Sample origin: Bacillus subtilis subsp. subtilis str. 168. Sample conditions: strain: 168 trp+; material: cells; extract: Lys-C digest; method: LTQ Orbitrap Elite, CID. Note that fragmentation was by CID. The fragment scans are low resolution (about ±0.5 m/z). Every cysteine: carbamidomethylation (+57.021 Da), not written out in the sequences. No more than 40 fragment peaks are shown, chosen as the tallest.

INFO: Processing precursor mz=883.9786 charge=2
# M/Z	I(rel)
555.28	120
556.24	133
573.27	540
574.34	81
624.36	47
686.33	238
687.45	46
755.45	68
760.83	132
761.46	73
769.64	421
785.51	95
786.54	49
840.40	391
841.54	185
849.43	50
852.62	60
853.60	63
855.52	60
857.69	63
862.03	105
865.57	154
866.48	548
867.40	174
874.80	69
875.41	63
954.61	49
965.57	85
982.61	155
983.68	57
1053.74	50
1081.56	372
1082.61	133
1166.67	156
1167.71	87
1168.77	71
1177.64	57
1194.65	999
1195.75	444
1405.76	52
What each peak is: y6 = 573.27; y7 +L = 686.33; y8 +V = 785.51; y15²⁺ = 769.64; b6 = 755.45; b9 +GAV = 982.61; b10 +V = 1081.56; b11 +L = 1194.65; b13 +PN = 1405.76; y6-H2O = 555.28; y6-NH3 = 556.24; b8-H2O = 865.57; b9-NH3 = 965.57; b11-NH3 = 1177.64; a8 = 855.52; a9 = 954.61; a11 = 1166.67; b8-NH3 or y9-H2O = 866.48; y6 isotope = 574.34; y7 isotope = 687.45; y8 isotope = 786.54; b9 isotope = 983.68; b10 isotope = 1082.61; b11 isotope = 1195.75
Possible sequences:
1. NDQQIRGAVVLPNGTGK, 0.90
Theoretical neutral mass: 1765.9435 Da
Error: -0.5 ppm
Protein match: Large ribosomal subunit protein uL1 (rplA, Q06797)
Taxon: Bacillus subtilis
Observed mass: 1765.943 Da
Stretches of unproven order: N1-D2, Q3-R6, G7-V9, P12-N13, G14-K17